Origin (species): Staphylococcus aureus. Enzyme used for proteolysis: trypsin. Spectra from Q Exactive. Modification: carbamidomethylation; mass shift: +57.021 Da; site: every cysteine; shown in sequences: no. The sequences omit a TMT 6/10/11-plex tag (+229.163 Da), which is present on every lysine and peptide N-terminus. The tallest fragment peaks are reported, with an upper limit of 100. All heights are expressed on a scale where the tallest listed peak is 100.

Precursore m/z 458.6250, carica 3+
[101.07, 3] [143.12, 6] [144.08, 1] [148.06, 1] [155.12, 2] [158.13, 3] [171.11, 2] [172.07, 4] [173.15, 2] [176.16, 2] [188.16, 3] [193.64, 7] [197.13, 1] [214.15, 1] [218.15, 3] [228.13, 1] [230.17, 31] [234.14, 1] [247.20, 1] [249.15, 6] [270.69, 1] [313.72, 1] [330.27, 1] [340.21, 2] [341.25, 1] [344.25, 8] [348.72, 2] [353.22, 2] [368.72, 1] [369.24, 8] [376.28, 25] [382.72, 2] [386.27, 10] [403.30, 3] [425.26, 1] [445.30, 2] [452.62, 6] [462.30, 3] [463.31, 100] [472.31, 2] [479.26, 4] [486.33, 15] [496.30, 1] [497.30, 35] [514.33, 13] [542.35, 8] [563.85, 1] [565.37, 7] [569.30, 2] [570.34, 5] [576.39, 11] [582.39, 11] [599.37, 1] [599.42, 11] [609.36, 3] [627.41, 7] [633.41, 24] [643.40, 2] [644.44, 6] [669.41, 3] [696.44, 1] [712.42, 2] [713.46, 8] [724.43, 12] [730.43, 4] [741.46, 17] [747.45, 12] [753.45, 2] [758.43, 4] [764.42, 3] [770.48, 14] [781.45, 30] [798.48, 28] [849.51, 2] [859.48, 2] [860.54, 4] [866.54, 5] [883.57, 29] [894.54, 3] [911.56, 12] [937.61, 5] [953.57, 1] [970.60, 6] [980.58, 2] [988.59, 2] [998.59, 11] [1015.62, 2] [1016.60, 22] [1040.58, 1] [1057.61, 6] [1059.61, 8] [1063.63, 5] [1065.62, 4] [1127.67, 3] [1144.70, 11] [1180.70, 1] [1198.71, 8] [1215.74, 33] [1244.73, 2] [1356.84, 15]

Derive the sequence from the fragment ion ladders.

Precursor: m/z 458.6250; charge: 3+; neutral mass: 1372.853 Da.

y series, C-terminal end first, starting from the mass of water plus a proton (19.018):
y1 376.28: +357.26 = K(+229.16)
y2 463.31: +87.03 = S
y3 576.39: +113.08 = L/I
y4 633.41: +57.02 = G
y5 747.45: +114.04 = N
y6 860.54: +113.09 = L/I
y7 988.59: +128.05 = Q
Delta mass, final y ion to intact peptide (MH+): 385.27 = R with the terminal +229.16

Series: b; read from: N-terminus; start: a proton (1.007):
b1 386.27: +385.26 = R with the terminal +229.16
b2 514.33: +128.06 = Q
b3 627.41: +113.08 = L/I
b4 741.46: +114.05 = N
b5 798.48: +57.02 = G
b6 911.56: +113.08 = L/I
b7 998.59: +87.03 = S
Last b ion to whole peptide (MH+, less water): 357.26 = K(+229.16)

Peptide match RQINGLSK; calc. mass 1372.856 Da. The mass differences alone cannot distinguish L from I.

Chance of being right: 0.99
Assignments:
* 101.07 = Imm-Q
* 143.12 = int. GL-CO
* 144.08 = int. NG-CO
* 171.11 = int. GL
* 172.07 = int. NG
* 193.64 = b1++
* 228.13 = int. IN
* 230.17 = whole tag
* 249.15 = b2-NH3++
* 376.28 = y1+
* 386.27 = b1+
* 445.30 = y2-H2O+
* 452.62 = precursor-H2O+++
* 463.31 = y2+
* 486.33 = a2+
* 497.30 = b2-NH3+
* 514.33 = b2+
* 576.39 = y3+
* 599.42 = a3+
* 627.41 = b3+
* 633.41 = y4+
* 713.46 = a4+
* 724.43 = b4-NH3+
* 730.43 = y5-NH3+
* 741.46 = b4+
* 747.45 = y5+
* 770.48 = a5+
* 781.45 = b5-NH3+
* 798.48 = b5+
* 860.54 = y6+
* 883.57 = a6+
* 894.54 = b6-NH3+
* 911.56 = b6+
* 970.60 = a7+
* 980.58 = b7-H2O+
* 988.59 = y7+
* 998.59 = b7+